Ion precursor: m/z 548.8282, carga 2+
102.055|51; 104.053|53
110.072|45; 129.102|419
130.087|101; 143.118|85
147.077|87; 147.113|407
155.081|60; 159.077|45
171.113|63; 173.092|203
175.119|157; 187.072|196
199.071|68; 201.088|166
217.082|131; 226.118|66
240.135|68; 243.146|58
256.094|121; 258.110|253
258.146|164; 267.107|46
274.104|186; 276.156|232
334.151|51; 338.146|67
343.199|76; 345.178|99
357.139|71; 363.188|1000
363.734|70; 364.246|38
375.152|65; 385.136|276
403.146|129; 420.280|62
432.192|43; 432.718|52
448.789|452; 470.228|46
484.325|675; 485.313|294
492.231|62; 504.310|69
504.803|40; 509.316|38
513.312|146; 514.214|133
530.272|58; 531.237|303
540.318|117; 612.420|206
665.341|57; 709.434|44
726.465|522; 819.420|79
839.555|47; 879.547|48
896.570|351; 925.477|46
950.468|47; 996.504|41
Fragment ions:
175.12  y(1) +R
484.33  y(4) +PIV
612.42  y(5) +K
726.47  y(6) +N
363.73  y(6)^2
839.56  y(7) +L
420.28  y(7)^2
896.57  y(8) +G
448.79  y(8)^2
513.31  y(9)^2 +E
201.09  b(2) +AE
258.11  b(3) +G
709.43  y(6)-NH3
879.55  y(8)-NH3
504.31  y(9)-H2O^2
173.09  a(2)
540.32  precursor-NH3^2
102.06  imm E
Peptide candidates:
#1 AEGLNKPIVR (firm, 99%)
Calculated mass: 1095.6400 Da
Precursor error: +1.6 ppm
Share of listed intensity explained: 38%
Bonds covered: 7 of 9
Protein's organism: Methanococcus maripaludis
Precursor neutral mass: 1095.642 Da

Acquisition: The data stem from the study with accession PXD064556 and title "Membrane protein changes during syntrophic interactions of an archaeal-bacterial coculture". Species in the dataset: Nitratidesulfovibrio vulgaris str. Hildenborough and Methanococcus maripaludis S2. Sample conditions: treatment: monoculture; material: whole cells; medium: CCMA medium, anaerobic, 37 °C; time: stationary phase. The digestion used trypsin. Instrument: Orbitrap Exploris 480, HCD.